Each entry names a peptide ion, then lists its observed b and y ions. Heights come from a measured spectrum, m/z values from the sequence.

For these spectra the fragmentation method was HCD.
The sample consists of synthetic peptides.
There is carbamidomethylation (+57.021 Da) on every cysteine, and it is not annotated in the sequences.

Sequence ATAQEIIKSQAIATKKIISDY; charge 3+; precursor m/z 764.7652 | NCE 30
173.0921 100 b2
182.0812 86 y1
244.1292 8 b3
297.1081 56 y2
372.1878 36 b4
384.1401 31 y3
471.7664 6 b9++
484.2766 14 y8++
497.2242 17 y4
501.2303 53 b5
519.7951 33 y9++
535.7957 11 b10++
571.3142 25 b11++
576.3372 25 y10++
610.3083 6 y5
611.8557 11 y11++
614.3144 42 b6
627.8563 6 b12++
663.3748 6 b13++
675.8850 6 y12++
719.4010 28 y13++
727.3985 28 b7
738.4033 42 y6
783.4485 56 y14++
839.9905 67 y15++
841.9936 14 b16++
866.4982 25 y7
896.5326 64 y16++
898.5356 22 b17++
942.5255 11 b9
955.0777 28 b18++
961.0539 86 y17++
967.5459 47 y8
998.5937 8 b19++
1025.0831 39 y18++
1038.5830 67 y9
1056.1072 8 b20++
1060.6017 47 y19++
1070.5841 8 b10
1141.6212 25 b11
1151.6670 22 y10
1222.7042 14 y11
1254.7052 6 b12
1350.7627 3 y12
1437.7948 11 y13

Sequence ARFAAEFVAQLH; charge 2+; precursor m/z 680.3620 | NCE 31
156.0768 100 y1
228.1455 2 b2
269.1608 33 y2
375.2139 1 b3
397.2032 7 b7++
446.2510 1 b4
446.7374 14 b8++
468.2565 10 y4
482.2560 9 b9++
517.2881 1 b5
546.2853 3 b10++
602.8273 3 b11++
646.3307 9 b6
714.3933 2 y6
793.3992 15 b7
892.4676 16 b8
963.5047 19 b9
1091.5632 36 b10
1132.5786 2 y10
1204.6473 35 b11

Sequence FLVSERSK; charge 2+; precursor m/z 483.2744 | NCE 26
261.1598 46 b2
353.1981 17 y6++
360.2282 4 b3
390.2459 3 y3
409.7402 12 y7++
519.2885 5 y4
606.3206 50 y5
705.3890 100 y6
818.4730 9 y7

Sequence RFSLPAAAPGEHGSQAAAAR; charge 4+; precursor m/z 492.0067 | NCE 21
301.1765 8 b5++
336.6950 4 b6++
372.2136 19 b7++
384.5233 29 y12+++
388.2303 2 y4
391.2088 1 b3
407.7321 11 b8++
408.2023 3 y13+++
487.9113 20 y16+++
504.2929 19 b4
527.7549 3 y11++
576.2812 100 y12++
611.7998 13 y13++
647.3184 14 y14++
672.3828 14 b6
682.8369 7 y15++
731.3795 4 y8
743.4199 16 b7
814.4570 8 b8

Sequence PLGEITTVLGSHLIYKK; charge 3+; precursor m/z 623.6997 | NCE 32
147.1128 41 y1
211.1441 72 b2
268.1656 17 b3
275.2078 19 y2
397.2082 43 b4
438.2711 28 y3
444.7687 3 y7++
473.2794 10 y8++
510.2922 20 b5
529.8215 16 y9++
551.3552 22 y4
579.3557 5 y10++
603.3299 23 b12++
611.3399 3 b6
629.8795 11 y11++
659.8719 11 b13++
664.4392 13 y5
680.4034 39 y12++
712.3876 11 b7
716.4139 5 b14++
736.9454 14 y13++
801.4981 18 y6
811.4560 14 b8
829.9774 100 y15++
886.5195 47 y16++
888.5302 11 y7
945.5516 76 y8
1058.6357 61 y9
1157.7041 20 y10
1258.7518 20 y11
1359.7994 17 y12

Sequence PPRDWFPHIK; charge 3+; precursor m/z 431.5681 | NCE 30
147.1128 29 y1
233.6241 14 b4++
247.6579 6 y4++
260.1969 21 y2
326.6637 5 b5++
351.2139 4 b3
397.2558 8 y3
400.1979 22 b6++
448.7243 21 b7++
466.2408 10 b4
494.3085 29 y4
517.2538 28 b8++
549.7958 1 y8++
573.7958 1 b9++
598.3222 100 y9++
641.3770 1 y5
652.3202 10 b5
799.3886 32 b6
827.4563 4 y6
896.4413 1 b7
942.4832 1 y7
1033.5002 3 b8

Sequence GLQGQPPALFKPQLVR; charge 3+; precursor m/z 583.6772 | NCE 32
171.1128 9 b2
175.1190 5 y1
299.1714 5 b3
306.6950 2 y5++
356.1928 3 b4
484.2514 2 b5
500.8188 1 y8++
536.3373 3 y9++
584.8637 22 y10++
612.3828 18 y5
633.3901 100 y11++
725.9301 6 y13++
740.4777 5 y6
789.9594 2 y14++
887.5461 7 y7
1000.6302 3 y8
1071.6674 3 y9
1168.7201 6 y10
1265.7728 4 y11

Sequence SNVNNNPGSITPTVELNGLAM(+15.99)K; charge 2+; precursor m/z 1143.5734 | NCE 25
294.1482 6 y2
365.1853 11 y3
415.1936 8 b4
529.2365 9 b5
643.2794 49 b6
649.3338 10 y6
762.4178 7 y7
822.4373 21 y16++
891.4604 22 y8
936.4802 8 y18++
993.5016 10 y19++
997.4697 31 b10
1098.5175 33 b11
1188.6293 100 y11
1289.6770 95 y12
1402.7610 12 y13
1643.8673 62 y16
1757.9102 11 y17

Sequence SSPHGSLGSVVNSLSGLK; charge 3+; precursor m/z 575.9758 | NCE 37
147.1128 13 y1
159.1128 7 y3++
175.0713 4 b2
260.1969 6 y2
317.2183 22 y3
404.2504 44 y4
405.6907 3 b9++
409.1830 10 b4
455.2249 1 b10++
466.2045 8 b5
517.3344 17 y5
553.2365 12 b6
604.3665 39 y6
666.3206 13 b7
718.4094 100 y7
723.3420 19 b8
810.3741 44 b9
817.4778 55 y8
909.4424 20 b10
916.5462 4 y9
1008.5109 3 b11

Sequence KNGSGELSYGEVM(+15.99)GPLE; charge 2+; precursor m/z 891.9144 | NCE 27
148.0604 4 y1
243.1452 5 b2
261.1445 10 y2
300.1666 3 b3
358.1973 69 y3
387.1987 27 b4
415.2187 100 y4
444.2201 2 b5
561.7567 2 b11++
562.2542 62 y5
573.2627 16 b6
611.2910 4 b12++
661.3225 18 y6
684.8087 4 b13++
686.3468 36 b7
713.3194 14 b14++
761.8458 12 b15++
773.3788 25 b8
790.3651 3 y7
818.3878 9 b16++
847.3866 16 y8
936.4421 26 b9
993.4636 6 b10
1010.4500 13 y9
1097.4819 10 y10
1122.5062 26 b11
1210.5660 3 y11
1221.5746 36 b12
1368.6100 28 b13
1425.6315 12 b14

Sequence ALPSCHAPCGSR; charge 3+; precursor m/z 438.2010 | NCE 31
175.1190 5 y1
185.1284 19 b2
288.6316 38 y5++
319.1725 8 y3
324.1501 5 y6++
392.6796 19 y7++
472.6949 21 y8++
479.2031 13 y4
516.2109 54 y9++
526.2260 2 b10++
564.7373 86 y10++
576.2559 100 y5
647.2930 42 y6
784.3519 23 y7
944.3825 5 y8
1031.4146 6 y9

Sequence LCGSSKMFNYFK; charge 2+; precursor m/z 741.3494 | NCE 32
147.1128 69 y1
274.1220 47 b2
294.1812 60 y2
331.1435 7 b3
457.2445 20 y3
513.2308 5 b9++
571.2875 24 y4
594.7625 7 b10++
604.7921 22 y10++
633.3025 7 b6
684.8074 100 y11++
718.3559 26 y5
764.3430 12 b7
849.3964 31 y6
911.4114 8 b8
977.4913 19 y7
1025.4543 13 b9
1064.5233 19 y8
1151.5554 14 y9
1188.5176 17 b10
1208.5769 62 y10
1335.5861 8 b11
1368.6075 11 y11

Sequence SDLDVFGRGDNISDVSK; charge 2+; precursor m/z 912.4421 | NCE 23
147.1128 7 y1
234.1448 43 y2
316.1503 3 b3
333.2133 32 y3
431.1772 6 b4
448.2402 4 y4
535.2722 20 y5
645.3097 4 b12++
647.8229 5 y12++
697.3572 36 y13++
746.3392 17 b14++
762.3992 25 y7
795.8734 12 b15++
811.4127 100 y15++
890.4366 12 b8
1062.4851 23 b10
1147.5702 6 y11
1289.6121 10 b12
1376.6440 4 b13
1491.6710 26 b14
1590.7395 14 b15